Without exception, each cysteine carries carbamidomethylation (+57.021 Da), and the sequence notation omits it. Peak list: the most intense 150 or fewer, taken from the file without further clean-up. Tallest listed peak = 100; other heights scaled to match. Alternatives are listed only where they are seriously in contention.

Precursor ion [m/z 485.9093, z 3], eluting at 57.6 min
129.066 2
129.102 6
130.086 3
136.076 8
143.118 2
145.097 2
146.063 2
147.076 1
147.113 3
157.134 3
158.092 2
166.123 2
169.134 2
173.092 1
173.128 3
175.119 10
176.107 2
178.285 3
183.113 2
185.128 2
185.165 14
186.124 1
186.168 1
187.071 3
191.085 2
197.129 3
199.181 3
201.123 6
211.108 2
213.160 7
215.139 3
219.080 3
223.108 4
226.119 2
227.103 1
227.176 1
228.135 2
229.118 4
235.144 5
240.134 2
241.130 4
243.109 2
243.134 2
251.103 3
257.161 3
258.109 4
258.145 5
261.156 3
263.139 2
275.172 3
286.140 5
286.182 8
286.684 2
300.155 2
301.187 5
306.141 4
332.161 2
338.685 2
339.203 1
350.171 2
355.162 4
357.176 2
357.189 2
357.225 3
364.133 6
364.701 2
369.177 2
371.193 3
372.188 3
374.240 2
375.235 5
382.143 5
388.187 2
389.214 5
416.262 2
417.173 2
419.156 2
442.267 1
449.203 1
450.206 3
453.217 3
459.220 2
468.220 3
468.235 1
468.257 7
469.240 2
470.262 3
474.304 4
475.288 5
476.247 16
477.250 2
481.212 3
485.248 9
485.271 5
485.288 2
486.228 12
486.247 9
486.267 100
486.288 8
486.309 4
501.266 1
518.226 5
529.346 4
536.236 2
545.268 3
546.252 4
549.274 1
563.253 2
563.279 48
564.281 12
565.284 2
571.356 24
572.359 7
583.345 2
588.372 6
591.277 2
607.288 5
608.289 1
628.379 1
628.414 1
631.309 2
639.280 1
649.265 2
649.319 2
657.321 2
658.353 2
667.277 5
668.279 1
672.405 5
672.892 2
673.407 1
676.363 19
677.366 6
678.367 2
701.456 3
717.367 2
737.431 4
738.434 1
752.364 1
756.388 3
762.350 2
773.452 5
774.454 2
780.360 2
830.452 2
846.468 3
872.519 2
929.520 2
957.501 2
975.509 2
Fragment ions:
* 147.11 = y1 +K
* 275.17 = y2 +Q
* 389.21 = y3 +N
* 476.25 = y4 +S
* 563.28 = y5 +S
* 676.36 = y6 +L
* 338.69 = y6 2+
* 846.47 = y8 +GL
* 975.51 = y9 +E
* 219.08 = b2 +MS
* 382.14 = b3 +Y
* 481.21 = b4 +V
* 667.28 = b6 +EG
* 780.36 = b7 +L
* 129.10 = y1-H2O
* 130.09 = y1-NH3
* 257.16 = y2-H2O
* 258.15 = y2-NH3
* 372.19 = y3-NH3
* 459.22 = y4-NH3
* 545.27 = y5-H2O
* 546.25 = y5-NH3
* 658.35 = y6-H2O
* 957.50 = y9-H2O
* 364.13 = b3-H2O
* 649.27 = b6-H2O
* 762.35 = b7-H2O
* 191.09 = a2
* 453.22 = a4
* 639.28 = a6
* 752.36 = a7
* 286.14 = internal-VEG
* 300.16 = internal-EGL
* 332.16 = internal-SYV-H2O
* 350.17 = internal-SYV
* 417.17 = internal-SSNQ
* 449.20 = internal-YVEG
* 136.08 = Imm-Y
* 477.25 = y4 13C
* 564.28 = y5 13C
* 565.28 = y5 13C2
* 668.28 = b6 13C
* 677.37 = y6 13C
* 678.37 = y6 13C2
Suggested sequence: MSYVEGLLSSNQK (confidence 0.99)
Mods: none
Precursor error: -1.0 ppm
Share of listed intensity explained: 32%
Precursor neutral mass: 1454.706 Da
Residues whose order the peaks leave open: M1-S2

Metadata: Material from Escherichia coli was analysed. Sample conditions: run type: fraction series; strain: K12; material: affinity pull-down eluate from cell lysate; genotype: SPA-tagged nusG; treatment: anti-FLAG pull-down, bait NusG; extract: sulfo-SDA crosslinked tryptic peptides, peptide size exclusion fraction; fraction: SEC fraction 10. Enzymatic digestion was performed using trypsin. The mass spectrometer was Orbitrap Fusion Lumos.